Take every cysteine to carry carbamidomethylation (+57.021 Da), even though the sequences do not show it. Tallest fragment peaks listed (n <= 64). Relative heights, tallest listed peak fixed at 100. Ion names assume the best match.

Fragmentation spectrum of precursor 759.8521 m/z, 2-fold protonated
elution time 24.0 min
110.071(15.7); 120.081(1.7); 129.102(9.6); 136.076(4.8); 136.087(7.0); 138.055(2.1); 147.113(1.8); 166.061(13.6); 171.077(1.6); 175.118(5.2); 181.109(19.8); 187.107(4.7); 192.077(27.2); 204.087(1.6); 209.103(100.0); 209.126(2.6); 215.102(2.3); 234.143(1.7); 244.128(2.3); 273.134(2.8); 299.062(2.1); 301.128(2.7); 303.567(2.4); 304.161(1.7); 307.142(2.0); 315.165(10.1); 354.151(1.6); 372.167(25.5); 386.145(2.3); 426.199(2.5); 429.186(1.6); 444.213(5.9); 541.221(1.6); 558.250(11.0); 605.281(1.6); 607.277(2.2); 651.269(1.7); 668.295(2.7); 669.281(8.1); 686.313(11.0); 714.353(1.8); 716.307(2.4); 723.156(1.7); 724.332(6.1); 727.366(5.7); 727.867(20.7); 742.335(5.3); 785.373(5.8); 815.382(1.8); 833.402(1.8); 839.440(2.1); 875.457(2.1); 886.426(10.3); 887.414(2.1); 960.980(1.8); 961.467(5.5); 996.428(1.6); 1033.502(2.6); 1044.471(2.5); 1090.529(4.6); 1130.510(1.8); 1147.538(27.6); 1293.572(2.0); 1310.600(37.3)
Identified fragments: imm H (110.071); imm F (120.081); y1-H2O (129.102); imm Y (136.076); y1 (147.113); a2 (181.109); b2 (209.103); y2 (244.128); internal-HY-CO (273.134); internal-HY (301.128); y3 (315.165); b3-H2O (354.151); b3 (372.167); y4-H2O (426.199); b4 (429.186); y4 (444.213); y5-NH3 (541.221); y5 (558.250); y6-H2O (668.295); y6-NH3 (669.281); y6 (686.313); b7-H2O (716.307); y13++ (724.332); y7 (785.373); b8-H2O (815.382); b8 (833.402); y8 (886.426); b9 (961.467); y9 (1033.502); y10 (1090.529); y11-NH3 (1130.510); y11 (1147.538); y12-NH3 (1293.572); y12 (1310.600)
Plausible peptides: {"AHYGGFTVQNEAN[Ammonia-loss]K": 0.75}

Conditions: Origin (species): Homo sapiens. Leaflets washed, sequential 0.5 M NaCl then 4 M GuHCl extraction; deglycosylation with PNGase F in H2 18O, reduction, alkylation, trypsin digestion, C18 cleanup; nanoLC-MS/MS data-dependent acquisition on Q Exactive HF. Experimental condition: material: aortic valve leaflet; extract: 4 M guanidine hydrochloride extract (core matrisome), deglycosylated. enzyme=trypsin. Mass spectrometer Q Exactive HF, fragmentation HCD.